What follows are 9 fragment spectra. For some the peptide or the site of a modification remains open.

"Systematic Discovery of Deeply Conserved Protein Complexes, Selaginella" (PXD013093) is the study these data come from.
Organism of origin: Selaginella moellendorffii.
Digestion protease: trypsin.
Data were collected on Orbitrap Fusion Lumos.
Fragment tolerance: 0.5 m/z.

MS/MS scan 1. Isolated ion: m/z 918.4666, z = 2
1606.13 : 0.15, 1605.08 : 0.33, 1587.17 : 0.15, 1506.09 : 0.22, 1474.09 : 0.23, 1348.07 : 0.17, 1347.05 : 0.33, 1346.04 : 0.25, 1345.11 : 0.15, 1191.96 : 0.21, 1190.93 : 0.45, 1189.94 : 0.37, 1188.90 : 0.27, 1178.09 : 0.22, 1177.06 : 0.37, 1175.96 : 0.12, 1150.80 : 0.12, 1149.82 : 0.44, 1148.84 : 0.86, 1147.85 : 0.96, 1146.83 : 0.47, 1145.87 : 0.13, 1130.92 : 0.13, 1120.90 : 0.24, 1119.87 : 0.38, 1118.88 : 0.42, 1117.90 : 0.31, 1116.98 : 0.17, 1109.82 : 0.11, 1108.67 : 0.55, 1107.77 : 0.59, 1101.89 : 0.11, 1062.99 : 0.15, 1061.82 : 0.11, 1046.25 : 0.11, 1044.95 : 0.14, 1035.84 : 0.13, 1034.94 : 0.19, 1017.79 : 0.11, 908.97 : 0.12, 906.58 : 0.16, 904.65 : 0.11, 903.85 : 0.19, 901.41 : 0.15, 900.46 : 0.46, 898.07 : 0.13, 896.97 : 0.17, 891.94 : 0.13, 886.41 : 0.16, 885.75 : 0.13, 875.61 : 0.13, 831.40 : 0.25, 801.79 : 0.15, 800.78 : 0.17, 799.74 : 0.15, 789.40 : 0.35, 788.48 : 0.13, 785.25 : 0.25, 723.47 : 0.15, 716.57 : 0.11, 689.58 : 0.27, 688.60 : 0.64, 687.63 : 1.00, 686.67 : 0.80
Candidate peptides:
1. VTDAATMEVVEM(ox)VLVGR | 0.75
2. VTDAATM(ox)EVVEMVLVGR | 0.10
Same sequence; the site is what is uncertain.
Neutral mass: 1834.919 Da
Labelled peaks for the leading candidate: 1017.79 [y9 or b10], 1146.83 [y10], 1506.09 [b14], 1605.08 [b15], 1606.13 [b15 isotope]

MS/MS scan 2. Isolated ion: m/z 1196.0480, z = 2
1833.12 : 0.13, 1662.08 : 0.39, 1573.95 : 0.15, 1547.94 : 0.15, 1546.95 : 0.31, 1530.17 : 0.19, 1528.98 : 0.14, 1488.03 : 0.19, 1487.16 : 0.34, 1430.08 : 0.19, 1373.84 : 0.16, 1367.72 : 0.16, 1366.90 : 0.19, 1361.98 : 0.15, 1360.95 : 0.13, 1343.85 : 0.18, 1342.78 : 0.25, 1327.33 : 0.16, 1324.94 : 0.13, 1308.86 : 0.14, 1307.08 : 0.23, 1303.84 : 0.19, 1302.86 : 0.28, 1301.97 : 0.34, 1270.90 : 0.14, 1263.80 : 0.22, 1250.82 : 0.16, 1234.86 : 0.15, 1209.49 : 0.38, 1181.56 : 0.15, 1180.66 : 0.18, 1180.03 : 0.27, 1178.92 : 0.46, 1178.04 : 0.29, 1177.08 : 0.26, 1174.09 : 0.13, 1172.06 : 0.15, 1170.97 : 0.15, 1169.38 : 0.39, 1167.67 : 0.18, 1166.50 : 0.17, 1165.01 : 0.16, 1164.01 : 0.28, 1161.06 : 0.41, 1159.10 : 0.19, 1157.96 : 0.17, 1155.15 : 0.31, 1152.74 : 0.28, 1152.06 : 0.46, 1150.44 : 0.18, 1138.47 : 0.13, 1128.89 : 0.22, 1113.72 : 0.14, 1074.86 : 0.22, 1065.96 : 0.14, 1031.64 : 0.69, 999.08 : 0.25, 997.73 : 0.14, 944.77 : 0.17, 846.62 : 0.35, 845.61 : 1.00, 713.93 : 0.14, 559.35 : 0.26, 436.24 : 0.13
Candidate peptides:
1. EDASSLQSSGGAGNVSVGGGDGGGGGVR | 0.90
Modified residues: none | Precursor error: +5.0 ppm | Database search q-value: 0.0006 | Neutral mass: 2390.081 Da
Labelled peaks: 559.35 [y7], 845.61 [y11], 846.62 [y11 isotope], 944.77 [y12], 1031.64 [y13], 1113.72 [y14-NH3], 1301.97 [y16], 1302.86 [y16 isotope], 1342.78 [b15-H2O], 1343.85 [b15-H2O isotope], 1360.95 [b15], 1430.08 [y18], 1487.16 [y19], 1488.03 [y19 isotope], 1528.98 [b17-H2O], 1546.95 [b17], 1547.94 [b17 isotope], 1573.95 [y20], 1833.12 [b21]

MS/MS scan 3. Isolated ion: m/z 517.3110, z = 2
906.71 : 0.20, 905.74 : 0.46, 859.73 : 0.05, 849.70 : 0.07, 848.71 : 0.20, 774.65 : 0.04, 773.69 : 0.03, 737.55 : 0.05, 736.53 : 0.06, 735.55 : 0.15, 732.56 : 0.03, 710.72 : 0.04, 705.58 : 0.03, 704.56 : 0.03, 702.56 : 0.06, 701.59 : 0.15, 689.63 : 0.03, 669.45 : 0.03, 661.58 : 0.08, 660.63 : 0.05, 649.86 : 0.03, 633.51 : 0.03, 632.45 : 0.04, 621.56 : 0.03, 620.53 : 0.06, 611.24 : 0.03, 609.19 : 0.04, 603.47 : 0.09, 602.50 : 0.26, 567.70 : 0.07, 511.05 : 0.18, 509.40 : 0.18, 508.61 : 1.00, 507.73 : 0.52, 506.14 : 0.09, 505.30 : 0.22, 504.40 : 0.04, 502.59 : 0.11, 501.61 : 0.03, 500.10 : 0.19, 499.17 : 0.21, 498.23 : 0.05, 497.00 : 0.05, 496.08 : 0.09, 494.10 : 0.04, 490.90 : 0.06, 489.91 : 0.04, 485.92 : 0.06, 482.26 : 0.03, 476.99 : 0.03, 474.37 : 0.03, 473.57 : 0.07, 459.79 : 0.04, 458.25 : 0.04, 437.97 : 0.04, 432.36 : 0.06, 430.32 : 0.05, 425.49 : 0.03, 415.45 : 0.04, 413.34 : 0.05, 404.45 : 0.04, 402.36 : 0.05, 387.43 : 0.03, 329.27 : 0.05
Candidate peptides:
1. KGFVSLVQR | 0.99
Modified residues: none | Precursor error: -0.5 ppm | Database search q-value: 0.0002 | Neutral mass: 1032.607 Da
Labelled peaks: 402.36 [y3], 415.45 [b4-NH3], 432.36 [b4], 508.61 [p-H2O 2+], 602.50 [y5], 603.47 [y5 isotope], 632.45 [b6], 701.59 [y6], 702.56 [y6 isotope], 848.71 [y7], 849.70 [y7 isotope], 859.73 [b8], 905.74 [y8], 906.71 [y8 isotope]

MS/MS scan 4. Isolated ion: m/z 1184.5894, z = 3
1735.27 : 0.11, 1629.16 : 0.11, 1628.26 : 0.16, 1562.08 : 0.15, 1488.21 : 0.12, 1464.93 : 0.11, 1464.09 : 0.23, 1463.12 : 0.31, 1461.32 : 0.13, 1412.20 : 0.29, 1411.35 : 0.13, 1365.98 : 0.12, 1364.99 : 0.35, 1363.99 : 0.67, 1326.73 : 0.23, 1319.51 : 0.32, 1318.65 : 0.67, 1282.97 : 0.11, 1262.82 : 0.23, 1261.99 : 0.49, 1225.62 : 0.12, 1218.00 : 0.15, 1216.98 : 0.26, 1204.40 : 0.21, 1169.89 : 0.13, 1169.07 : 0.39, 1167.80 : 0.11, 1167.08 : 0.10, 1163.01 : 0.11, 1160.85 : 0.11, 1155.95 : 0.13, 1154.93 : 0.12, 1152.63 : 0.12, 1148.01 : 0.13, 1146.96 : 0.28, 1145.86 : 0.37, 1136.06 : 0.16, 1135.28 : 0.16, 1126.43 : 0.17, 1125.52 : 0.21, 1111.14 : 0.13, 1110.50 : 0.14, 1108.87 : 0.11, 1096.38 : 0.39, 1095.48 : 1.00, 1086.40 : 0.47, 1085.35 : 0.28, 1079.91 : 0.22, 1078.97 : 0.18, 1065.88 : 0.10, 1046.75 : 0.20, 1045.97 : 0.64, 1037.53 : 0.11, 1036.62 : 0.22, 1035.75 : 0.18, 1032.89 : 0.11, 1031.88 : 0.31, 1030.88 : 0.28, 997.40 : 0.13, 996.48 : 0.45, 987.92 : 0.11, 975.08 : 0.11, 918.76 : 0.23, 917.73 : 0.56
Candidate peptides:
1. VESGTGTVGISDHAQHELGDVVFADLPEIGSSVTK | 0.90
Modified residues: none | Precursor error: +1.0 ppm | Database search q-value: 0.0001 | Neutral mass: 3550.746 Da
Labelled peaks: 917.73 [y9], 918.76 [y9 isotope], 1030.88 [y10], 1045.97 [b21 2+], 1086.40 [b22-H2O 2+], 1095.48 [b22 2+], 1145.86 [y11], 1146.96 [y11 isotope], 1204.40 [b24 2+], 1216.98 [y12], 1218.00 [y12 isotope], 1225.62 [y23 2+], 1261.99 [b25 2+], 1282.97 [y24 2+], 1363.99 [y13], 1364.99 [y13 isotope], 1463.12 [y14], 1464.09 [y14 isotope], 1488.21 [b29 2+], 1562.08 [y15]

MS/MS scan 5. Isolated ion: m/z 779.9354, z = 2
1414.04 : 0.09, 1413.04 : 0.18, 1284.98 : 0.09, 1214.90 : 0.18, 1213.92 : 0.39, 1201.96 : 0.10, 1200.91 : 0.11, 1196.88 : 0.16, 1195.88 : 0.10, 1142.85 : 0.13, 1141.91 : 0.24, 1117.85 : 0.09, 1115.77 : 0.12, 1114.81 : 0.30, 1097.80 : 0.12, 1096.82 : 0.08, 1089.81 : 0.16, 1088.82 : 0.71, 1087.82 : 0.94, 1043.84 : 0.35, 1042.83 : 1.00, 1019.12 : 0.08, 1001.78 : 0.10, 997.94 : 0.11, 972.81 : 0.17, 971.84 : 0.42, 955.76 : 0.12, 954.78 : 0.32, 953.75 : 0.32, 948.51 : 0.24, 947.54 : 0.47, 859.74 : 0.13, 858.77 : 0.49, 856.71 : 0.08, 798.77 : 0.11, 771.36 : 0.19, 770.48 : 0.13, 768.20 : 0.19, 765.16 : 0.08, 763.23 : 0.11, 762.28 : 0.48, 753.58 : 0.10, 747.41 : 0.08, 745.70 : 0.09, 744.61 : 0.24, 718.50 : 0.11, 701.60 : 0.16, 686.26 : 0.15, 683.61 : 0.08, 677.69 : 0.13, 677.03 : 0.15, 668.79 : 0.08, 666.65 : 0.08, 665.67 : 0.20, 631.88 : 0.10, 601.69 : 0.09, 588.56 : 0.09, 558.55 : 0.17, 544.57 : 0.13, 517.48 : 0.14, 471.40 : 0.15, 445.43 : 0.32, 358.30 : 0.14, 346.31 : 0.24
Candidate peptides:
1. TSTQVALNWLVAQK | 0.99
Modified residues: none | Precursor error: +3.0 ppm | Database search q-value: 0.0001 | Neutral mass: 1557.856 Da
Labelled peaks: 346.31 [y3], 445.43 [y4], 517.48 [b5], 558.55 [y5], 588.56 [b6], 683.61 [b7-H2O], 686.26 [y12 2+], 701.60 [b7], 744.61 [y6], 745.70 [y6 isotope], 771.36 [p-H2O 2+], 858.77 [y7], 859.74 [y7 isotope], 971.84 [y8], 972.81 [y8 isotope], 1001.78 [b9], 1042.83 [y9], 1043.84 [y9 isotope], 1096.82 [b10-H2O], 1097.80 [b10-NH3], 1114.81 [b10], 1115.77 [b10 isotope], 1141.91 [y10], 1142.85 [y10 isotope], 1195.88 [b11-H2O], 1196.88 [b11-NH3], 1213.92 [b11], 1214.90 [b11 isotope], 1284.98 [b12], 1413.04 [b13], 1414.04 [b13 isotope]

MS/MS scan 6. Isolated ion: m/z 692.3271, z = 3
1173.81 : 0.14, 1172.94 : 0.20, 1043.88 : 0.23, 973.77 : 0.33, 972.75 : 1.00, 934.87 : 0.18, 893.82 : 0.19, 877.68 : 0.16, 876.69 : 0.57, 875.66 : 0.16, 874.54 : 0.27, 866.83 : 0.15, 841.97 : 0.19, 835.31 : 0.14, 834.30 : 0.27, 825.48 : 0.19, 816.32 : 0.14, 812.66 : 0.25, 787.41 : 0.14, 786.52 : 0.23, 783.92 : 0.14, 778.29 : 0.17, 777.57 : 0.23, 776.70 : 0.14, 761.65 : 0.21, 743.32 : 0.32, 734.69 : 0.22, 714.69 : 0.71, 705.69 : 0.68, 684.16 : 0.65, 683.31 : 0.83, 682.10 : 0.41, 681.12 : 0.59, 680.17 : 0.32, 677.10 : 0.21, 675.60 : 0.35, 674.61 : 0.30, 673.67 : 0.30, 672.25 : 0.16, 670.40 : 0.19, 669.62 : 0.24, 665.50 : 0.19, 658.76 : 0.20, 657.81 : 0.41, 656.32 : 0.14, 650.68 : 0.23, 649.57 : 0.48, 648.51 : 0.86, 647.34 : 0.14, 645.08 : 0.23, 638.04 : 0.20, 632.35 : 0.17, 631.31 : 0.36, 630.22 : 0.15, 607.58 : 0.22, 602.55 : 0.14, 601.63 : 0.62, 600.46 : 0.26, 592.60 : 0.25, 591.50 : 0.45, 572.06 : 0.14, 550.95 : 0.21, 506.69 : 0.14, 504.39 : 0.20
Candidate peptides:
1. FQHESGTSPEVDLGSITDR | 0.99
Modified residues: none | Precursor error: -0.4 ppm | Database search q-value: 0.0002 | Neutral mass: 2073.959 Da
Labelled peaks: 504.39 [y4], 550.95 [b10 2+], 591.50 [y5], 600.46 [b11 2+], 601.63 [y11 2+], 645.08 [y12 2+], 648.51 [y6], 649.57 [y6 isotope], 657.81 [b12 2+], 714.69 [b13 2+], 743.32 [b14 2+], 761.65 [y7], 786.52 [b15 2+], 874.54 [b8], 875.66 [b8 isotope], 876.69 [y8], 877.68 [y8 isotope], 893.82 [b17 2+]

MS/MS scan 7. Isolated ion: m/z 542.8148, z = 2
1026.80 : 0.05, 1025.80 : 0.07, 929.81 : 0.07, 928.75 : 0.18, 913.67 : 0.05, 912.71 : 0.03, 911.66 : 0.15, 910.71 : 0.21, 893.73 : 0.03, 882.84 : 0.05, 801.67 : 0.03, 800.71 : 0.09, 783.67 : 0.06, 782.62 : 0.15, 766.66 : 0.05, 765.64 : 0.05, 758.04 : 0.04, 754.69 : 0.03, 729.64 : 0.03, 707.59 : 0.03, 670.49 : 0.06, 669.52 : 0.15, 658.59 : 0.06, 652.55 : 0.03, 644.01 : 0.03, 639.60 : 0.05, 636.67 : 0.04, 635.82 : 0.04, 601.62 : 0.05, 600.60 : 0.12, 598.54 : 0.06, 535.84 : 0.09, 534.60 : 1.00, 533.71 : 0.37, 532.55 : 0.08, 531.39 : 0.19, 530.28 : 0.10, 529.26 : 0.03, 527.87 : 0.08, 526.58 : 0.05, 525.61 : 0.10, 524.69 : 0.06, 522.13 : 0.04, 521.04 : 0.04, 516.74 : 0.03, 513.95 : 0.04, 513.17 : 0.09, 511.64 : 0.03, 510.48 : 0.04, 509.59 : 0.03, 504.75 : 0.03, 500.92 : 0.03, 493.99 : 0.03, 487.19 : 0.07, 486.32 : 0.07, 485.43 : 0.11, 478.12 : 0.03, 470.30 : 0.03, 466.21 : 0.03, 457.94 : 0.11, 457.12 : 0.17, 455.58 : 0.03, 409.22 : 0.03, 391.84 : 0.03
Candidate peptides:
1. RQAELALQR | 0.99
Modified residues: none | Precursor error: +0.1 ppm | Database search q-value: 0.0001 | Neutral mass: 1083.615 Da
Labelled peaks: 485.43 [b4], 533.71 [p-H2O 2+], 598.54 [b5], 600.60 [y5], 601.62 [y5 isotope], 652.55 [b6-NH3], 669.52 [b6], 670.49 [b6 isotope], 729.64 [y6], 765.64 [b7-NH3], 782.62 [b7], 800.71 [y7], 801.67 [y7 isotope], 893.73 [b8-NH3], 910.71 [b8], 928.75 [y8], 929.81 [y8 isotope]

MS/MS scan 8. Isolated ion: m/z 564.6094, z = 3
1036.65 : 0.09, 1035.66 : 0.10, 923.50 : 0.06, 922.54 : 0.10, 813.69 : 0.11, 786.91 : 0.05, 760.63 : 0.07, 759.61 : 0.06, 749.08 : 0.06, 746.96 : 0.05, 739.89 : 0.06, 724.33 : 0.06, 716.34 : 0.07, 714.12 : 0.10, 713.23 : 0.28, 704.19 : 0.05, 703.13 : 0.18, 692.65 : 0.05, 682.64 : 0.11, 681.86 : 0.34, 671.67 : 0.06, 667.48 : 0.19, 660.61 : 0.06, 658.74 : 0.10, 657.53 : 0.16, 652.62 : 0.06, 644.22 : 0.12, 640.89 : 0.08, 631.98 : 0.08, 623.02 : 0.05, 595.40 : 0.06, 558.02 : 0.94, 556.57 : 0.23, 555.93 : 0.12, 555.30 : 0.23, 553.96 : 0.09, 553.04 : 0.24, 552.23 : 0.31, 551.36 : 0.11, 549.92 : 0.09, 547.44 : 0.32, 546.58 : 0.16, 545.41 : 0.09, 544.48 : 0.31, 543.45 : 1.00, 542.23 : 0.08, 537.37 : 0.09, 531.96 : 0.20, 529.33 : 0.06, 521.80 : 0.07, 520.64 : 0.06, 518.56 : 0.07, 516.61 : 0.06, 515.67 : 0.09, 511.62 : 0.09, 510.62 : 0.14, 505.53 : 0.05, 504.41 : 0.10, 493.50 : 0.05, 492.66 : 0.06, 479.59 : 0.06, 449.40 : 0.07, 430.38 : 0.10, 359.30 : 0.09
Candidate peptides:
1. ATDSESTDDILNAALR | 0.90
Modified residues: none | Precursor error: +3.2 ppm | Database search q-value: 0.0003 | Neutral mass: 1690.806 Da
Labelled peaks: 359.30 [y3], 430.38 [y4], 504.41 [b5], 518.56 [b10 2+], 544.48 [y5], 545.41 [y5 isotope], 551.36 [y10 2+], 623.02 [b12-H2O 2+], 631.98 [b12 2+], 657.53 [y6], 667.48 [b13 2+], 703.13 [y13 2+ or b14 2+], 759.61 [b15 2+], 760.63 [y14 2+], 922.54 [b9], 923.50 [b9 isotope], 1035.66 [b10]

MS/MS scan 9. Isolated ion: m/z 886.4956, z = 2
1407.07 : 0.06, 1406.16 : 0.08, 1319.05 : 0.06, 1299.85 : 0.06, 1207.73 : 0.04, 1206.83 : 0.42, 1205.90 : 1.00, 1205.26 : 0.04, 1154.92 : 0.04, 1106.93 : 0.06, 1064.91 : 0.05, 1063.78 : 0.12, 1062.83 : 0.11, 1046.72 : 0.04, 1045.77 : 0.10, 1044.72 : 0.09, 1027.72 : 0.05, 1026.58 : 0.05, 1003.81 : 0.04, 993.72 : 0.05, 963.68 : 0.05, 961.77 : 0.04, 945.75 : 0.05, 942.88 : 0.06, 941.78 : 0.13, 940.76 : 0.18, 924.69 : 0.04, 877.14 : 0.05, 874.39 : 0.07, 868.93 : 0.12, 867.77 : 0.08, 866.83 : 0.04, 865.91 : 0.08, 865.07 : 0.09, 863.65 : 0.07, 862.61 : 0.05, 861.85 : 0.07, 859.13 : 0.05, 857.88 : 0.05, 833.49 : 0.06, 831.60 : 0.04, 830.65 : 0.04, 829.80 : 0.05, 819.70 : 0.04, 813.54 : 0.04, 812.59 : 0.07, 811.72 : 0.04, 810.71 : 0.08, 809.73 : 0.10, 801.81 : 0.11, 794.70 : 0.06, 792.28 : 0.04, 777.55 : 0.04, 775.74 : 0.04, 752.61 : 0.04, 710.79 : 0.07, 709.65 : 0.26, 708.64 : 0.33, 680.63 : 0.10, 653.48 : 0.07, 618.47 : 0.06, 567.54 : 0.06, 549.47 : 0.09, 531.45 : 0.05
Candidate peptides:
1. LGPVSIPYTLLSPASEK | 0.99
Modified residues: none | Precursor error: -0.1 ppm | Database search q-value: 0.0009 | Neutral mass: 1770.977 Da
Labelled peaks: 531.45 [y5], 549.47 [b6-H2O], 567.54 [b6], 618.47 [y6], 801.81 [y15 2+], 1205.90 [y11], 1206.83 [y11 isotope]